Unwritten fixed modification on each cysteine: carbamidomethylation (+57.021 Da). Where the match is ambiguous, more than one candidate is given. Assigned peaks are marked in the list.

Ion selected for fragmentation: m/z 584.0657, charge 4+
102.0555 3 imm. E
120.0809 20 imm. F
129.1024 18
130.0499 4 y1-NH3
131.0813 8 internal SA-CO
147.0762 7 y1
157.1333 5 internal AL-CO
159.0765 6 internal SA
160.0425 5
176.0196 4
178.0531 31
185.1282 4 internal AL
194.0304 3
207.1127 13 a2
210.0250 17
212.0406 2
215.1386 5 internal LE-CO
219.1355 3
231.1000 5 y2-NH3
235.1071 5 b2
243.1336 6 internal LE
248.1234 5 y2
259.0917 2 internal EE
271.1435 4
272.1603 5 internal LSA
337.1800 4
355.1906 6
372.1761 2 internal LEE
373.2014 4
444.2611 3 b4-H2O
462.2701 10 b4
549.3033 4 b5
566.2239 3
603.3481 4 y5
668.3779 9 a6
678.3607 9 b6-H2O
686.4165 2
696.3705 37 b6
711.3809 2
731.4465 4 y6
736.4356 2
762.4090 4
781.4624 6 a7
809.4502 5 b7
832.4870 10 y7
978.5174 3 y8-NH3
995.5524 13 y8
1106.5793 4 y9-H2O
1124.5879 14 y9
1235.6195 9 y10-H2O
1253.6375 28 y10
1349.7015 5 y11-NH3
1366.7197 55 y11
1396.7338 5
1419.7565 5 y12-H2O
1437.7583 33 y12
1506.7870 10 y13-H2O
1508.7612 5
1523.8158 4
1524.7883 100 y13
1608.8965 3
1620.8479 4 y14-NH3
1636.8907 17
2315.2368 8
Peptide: SFKVSFLSALEEYTKKLNTQ (0.99)
Monoisotopic mass: 2332.2315 Da
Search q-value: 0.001
Source protein: Apolipoprotein A-I (APOA1, P02647)
Organism: Homo sapiens
Neutral mass: 2332.234 Da

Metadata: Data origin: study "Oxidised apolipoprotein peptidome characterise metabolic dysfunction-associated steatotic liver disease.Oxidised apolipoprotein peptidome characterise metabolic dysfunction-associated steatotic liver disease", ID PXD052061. Sampled organism(s): Homo sapiens. Sample details: material: serum. The experiment did not involve protease digestion of the sample. The instrument in this experiment was Q Exactive.